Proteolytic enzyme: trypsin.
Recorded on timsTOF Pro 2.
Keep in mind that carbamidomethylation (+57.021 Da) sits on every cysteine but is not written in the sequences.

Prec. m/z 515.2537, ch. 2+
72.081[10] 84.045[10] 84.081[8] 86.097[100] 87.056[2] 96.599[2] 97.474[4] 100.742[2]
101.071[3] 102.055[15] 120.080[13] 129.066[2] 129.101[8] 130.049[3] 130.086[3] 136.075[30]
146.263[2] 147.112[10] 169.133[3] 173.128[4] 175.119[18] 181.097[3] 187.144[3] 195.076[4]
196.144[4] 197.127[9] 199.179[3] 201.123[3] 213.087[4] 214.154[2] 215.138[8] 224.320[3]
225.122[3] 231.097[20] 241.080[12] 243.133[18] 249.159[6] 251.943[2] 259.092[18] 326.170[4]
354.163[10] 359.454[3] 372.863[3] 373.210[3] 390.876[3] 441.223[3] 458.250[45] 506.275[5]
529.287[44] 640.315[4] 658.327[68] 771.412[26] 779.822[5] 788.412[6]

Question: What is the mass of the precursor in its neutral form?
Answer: 1028.493 Da, which is the difference m/z − 1.00728 multiplied by 2.

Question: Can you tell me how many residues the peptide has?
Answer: 8 amino acid residues.

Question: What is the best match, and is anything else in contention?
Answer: EEIEAPWR
Confidence: confident

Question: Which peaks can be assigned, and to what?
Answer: 84.045 [immonium E-H2O], 86.097 [immonium L/I], 102.055 [a1], 175.119 [y1], 215.138 [int EI-CO], 225.122 [int EI-H2O], 231.097 [a2], 241.080 [b2-H2O], 243.133 [int EI], 259.092 [b2], 354.163 [b3-H2O], 441.223 [y3-NH3], 458.250 [y3], 529.287 [y4], 640.315 [y5-H2O], 658.327 [y5], 771.412 [y6]

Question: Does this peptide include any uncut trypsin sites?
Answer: The peptide contains none.

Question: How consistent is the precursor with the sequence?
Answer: Theory gives m/z 515.2536; the error is then +0.1 ppm.

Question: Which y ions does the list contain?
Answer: y1, y3, y4, y5 and y6.